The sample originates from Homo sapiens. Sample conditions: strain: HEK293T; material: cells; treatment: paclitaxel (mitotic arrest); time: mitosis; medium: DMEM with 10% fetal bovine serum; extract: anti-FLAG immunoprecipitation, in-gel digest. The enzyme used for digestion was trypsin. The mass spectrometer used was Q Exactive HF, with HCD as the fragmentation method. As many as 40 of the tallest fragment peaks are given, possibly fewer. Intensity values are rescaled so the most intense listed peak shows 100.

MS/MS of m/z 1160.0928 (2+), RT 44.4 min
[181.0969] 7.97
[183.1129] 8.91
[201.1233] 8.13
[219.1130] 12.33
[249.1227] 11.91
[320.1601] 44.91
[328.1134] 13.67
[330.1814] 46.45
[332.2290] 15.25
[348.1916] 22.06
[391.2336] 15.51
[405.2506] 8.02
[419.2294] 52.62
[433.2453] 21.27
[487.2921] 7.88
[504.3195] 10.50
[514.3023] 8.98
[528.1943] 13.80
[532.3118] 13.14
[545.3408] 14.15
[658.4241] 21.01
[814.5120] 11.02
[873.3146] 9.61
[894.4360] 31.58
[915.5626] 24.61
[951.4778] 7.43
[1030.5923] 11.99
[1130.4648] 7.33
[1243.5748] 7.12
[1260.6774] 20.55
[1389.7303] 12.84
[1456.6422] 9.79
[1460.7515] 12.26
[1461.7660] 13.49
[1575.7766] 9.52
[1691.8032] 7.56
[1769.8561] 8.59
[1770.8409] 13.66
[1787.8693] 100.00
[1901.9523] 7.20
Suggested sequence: VTFALPDDAETEDTGVLNVK[+57.0215]K
Confidence: moderate
Alternatives: none found
Precursor neutral mass: 2318.171 Da
Peaks accounted for: 183.11 = b2-H2O, 201.12 = b2, 219.11 = int(FA), 249.12 = int(TF), 320.16 = int(TFA), 328.11 = int(PDD), 330.18 = b3-H2O, 332.23 = y2, 348.19 = b3, 391.23 = a4, 419.23 = b4, 433.25 = int(TFAL), 504.32 = a5, 514.30 = b5-H2O, 528.19 = int(PDDAE), 532.31 = b5, 545.34 = y4, 658.42 = y5, 814.51 = y7, 894.44 = y16++, 915.56 = y8, 1030.59 = y9, 1260.68 = y11, 1389.73 = y12, 1460.75 = y13, 1461.77 = y13 13C, 1575.78 = y14, 1769.86 = y16-H2O, 1770.84 = y16-NH3, 1787.87 = y16